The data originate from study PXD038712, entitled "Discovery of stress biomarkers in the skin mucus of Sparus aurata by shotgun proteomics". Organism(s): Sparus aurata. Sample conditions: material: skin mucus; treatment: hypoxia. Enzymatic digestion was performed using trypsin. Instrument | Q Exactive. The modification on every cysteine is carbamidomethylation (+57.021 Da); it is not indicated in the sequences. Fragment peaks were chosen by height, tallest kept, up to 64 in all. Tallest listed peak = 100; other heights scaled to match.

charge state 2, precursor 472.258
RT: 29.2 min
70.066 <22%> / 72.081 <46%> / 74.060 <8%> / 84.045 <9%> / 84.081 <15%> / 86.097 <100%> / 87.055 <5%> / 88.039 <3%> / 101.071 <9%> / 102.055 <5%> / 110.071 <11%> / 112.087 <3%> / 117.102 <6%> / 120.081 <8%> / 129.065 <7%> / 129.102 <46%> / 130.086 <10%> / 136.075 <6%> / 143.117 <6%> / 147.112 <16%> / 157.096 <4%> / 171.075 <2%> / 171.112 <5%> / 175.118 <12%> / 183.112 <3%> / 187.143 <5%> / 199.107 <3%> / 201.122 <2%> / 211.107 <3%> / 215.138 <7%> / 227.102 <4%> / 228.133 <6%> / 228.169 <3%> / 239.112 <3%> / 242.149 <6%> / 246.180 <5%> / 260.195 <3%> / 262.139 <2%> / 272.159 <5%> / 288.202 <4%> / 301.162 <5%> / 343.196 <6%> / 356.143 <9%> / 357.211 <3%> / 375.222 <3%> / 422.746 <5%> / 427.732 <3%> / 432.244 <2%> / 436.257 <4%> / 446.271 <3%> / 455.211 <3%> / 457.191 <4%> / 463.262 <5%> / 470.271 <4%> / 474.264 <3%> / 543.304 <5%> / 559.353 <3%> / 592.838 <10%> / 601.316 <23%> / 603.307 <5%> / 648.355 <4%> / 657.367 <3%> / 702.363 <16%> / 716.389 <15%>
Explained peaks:
70.066 Imm-P
72.081 Imm-V
74.060 Imm-T
84.045 Imm-E-18
84.081 Imm-K-17
86.097 Imm-L/I
101.071 a2
102.055 Imm-E
129.065 b2
129.102 y1-18
130.086 y1-17
143.117 int(GI-28)
147.112 y1
171.112 int(GI)
187.143 int(IT-28)
199.107 int(TP)
215.138 int(IT)
227.102 int(PE)
228.169 y2-18
242.149 b3
246.180 y2
272.159 int(GIT)
301.162 y5^2+
343.196 b4
356.143 int(PEE)
357.211 y3-18
375.222 y3
427.732 y8-18^2+
455.211 int(PEEV)
457.191 int(TPEE)
601.316 y5
702.363 y6
Putative peptide: AGITPEEVK
Chance of being right: 99%
Other possibilities: -
Chemical formula: C41H70N10O15
Share of listed intensity explained: 72%
Cleavages seen: 6 of 8
Source protein: acetyl-CoA C-acetyltransferase (ACAT1, A0A671W2S9)
Protein's organism: Sparus aurata
Order not shown by the fragments: A1-G2, P5-E6